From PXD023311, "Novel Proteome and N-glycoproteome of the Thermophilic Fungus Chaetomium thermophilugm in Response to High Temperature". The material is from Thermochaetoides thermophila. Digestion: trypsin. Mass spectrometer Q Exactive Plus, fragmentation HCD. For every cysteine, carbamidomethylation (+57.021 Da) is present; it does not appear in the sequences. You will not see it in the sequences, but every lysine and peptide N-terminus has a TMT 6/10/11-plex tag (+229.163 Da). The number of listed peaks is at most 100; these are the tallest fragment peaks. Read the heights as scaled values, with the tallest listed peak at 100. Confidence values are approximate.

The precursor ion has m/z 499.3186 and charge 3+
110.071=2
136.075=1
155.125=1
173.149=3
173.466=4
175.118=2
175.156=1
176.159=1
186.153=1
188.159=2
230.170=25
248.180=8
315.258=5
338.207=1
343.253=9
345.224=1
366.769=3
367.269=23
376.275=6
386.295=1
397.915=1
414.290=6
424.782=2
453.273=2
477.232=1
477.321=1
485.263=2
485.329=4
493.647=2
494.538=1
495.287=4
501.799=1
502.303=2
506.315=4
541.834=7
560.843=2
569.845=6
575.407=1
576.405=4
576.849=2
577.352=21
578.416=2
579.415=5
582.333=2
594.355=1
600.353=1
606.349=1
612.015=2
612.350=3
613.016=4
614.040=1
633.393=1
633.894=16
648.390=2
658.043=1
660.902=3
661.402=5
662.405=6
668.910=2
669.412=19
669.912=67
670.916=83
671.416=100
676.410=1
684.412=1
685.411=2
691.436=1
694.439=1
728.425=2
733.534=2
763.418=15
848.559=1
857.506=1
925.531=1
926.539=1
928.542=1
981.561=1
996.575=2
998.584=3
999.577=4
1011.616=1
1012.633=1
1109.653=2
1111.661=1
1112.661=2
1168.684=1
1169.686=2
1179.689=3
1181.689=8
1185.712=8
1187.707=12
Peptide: LAAYN(deam)KK
Certainty: firm, 99%
Mods: deamidation on N5 | Formula: C61[13C]12H121N12[15N]3O17 | Precursor error: -2.6 ppm | Bonds covered: 6 of 6 | Protein match: Histone H2B (CTHT_0048210, G0SAY2) | Residues: 94-100 | Protein's organism: Chaetomium thermophilum
Peak labels:
whole tag 230.170
y2 2+ 367.269
y6 2+ 577.352
b5 763.418
b1 343.253
y5 2+ 541.834
y1 376.275
b2 414.290
a1 315.258
b3 485.329
y4 2+ 506.315
b6 2+ 560.843
b4 648.390
precursor-NH3 3+ 493.647
y3 2+ 424.782
y2 733.534
y4 1011.616
y3 848.559
imm. Y 136.075
a2 386.295